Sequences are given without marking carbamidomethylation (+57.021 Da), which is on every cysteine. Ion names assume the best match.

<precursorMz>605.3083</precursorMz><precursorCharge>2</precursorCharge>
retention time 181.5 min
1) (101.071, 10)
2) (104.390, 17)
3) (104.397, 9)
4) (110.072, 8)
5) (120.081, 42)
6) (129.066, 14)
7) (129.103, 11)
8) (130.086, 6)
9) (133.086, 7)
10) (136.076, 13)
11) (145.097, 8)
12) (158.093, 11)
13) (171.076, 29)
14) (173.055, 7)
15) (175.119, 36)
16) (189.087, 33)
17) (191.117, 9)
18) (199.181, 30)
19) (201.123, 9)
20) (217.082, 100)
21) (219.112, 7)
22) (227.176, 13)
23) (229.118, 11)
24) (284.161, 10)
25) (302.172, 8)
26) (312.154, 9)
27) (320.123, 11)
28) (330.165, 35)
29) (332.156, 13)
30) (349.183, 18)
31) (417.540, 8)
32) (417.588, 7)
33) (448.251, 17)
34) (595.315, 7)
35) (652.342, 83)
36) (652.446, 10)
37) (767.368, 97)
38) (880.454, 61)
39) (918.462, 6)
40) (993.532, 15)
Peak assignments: 175.119 (y1 +R) | 349.183 (y3 +SS) | 448.251 (y4 +V) | 595.315 (y5 +F) | 652.342 (y6 +G) | 767.368 (y7 +D) | 880.454 (y8 +L) | 993.532 (y9 +L) | 217.082 (b2 +TD) | 330.165 (b3 +L) | 158.093 (y1-NH3) | 332.156 (y3-NH3) | 312.154 (b3-H2O) | 189.087 (a2) | 302.172 (a3) | 173.055 (internal DG) | 199.181 (internal LL-CO) | 201.123 (internal DL-CO) | 227.176 (internal LL) | 229.118 (internal DL) | 320.123 (internal DGF) | 120.081 (imm. F)
Putative IDs:
* TDLLDGFVSSR: 99%
Formula: C52H84N14O19
Theoretical neutral mass: 1208.6037 Da
Share of listed intensity explained: 78%
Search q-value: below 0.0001
Precursor neutral mass: 1208.602 Da
Stretches of unproven order: T1-D2

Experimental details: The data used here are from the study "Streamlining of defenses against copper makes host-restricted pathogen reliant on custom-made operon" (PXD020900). This sample is of Bordetella bronchiseptica origin. The sample: material: cells; medium: Stainer-Scholte medium. enzyme=trypsin. Recorded on Q Exactive.